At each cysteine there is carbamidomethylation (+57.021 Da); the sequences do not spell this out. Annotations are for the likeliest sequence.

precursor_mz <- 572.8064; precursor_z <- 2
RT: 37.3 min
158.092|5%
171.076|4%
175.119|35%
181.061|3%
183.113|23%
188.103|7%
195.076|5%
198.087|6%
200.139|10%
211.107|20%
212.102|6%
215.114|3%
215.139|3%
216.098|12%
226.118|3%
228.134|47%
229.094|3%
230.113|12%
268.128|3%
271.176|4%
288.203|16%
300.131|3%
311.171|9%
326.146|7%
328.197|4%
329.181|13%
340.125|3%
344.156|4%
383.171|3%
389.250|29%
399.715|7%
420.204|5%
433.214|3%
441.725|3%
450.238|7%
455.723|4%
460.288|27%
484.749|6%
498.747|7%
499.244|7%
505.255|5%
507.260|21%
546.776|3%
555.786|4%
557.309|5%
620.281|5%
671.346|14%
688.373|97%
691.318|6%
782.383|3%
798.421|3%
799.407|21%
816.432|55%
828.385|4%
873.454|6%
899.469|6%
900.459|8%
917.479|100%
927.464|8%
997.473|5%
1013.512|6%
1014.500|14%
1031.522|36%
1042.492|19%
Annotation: [(158.092, "y1-NH3"), (175.119, "y1"), (188.103, "int(NT-CO)"), (198.087, "int(NT-H2O)"), (200.139, "a2"), (211.107, "b2-NH3"), (212.102, "int(TQ-H2O)"), (215.139, "int(TL)"), (216.098, "int(NT)"), (228.134, "b2"), (229.094, "int(NN)"), (230.113, "int(TQ)"), (271.176, "y2-NH3"), (288.203, "y2"), (300.131, "int(NNA)"), (311.171, "b3-H2O"), (326.146, "int(NTQ-H2O)"), (329.181, "b3"), (344.156, "int(NTQ)"), (389.250, "y3"), (399.715, "y7-H2O++"), (450.238, "y8-H2O++"), (460.288, "y4"), (507.260, "y9-H2O++"), (557.309, "y5-NH3"), (671.346, "y6-NH3"), (688.373, "y6"), (798.421, "y7-H2O"), (799.407, "y7-NH3"), (816.432, "y7"), (899.469, "y8-H2O"), (900.459, "y8-NH3"), (917.479, "y8"), (1013.512, "y9-H2O"), (1014.500, "y9-NH3"), (1031.522, "y9")]
Top candidate: INTQNNATLR (prob. 0.99)
Modifications: none
Elemental formula: C46H81N17O17
Taxon: Ruegeria pomeroyi
Neutral mass: 1143.598 Da

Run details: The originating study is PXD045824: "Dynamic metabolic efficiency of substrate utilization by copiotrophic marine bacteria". The study's record names Alteromonas macleodii and Ruegeria pomeroyi DSS-3. The sample: strain: DSS-3; material: cells; medium: glucose + acetate. Enzyme: trypsin. Tandem mass spectra were obtained on Orbitrap Fusion.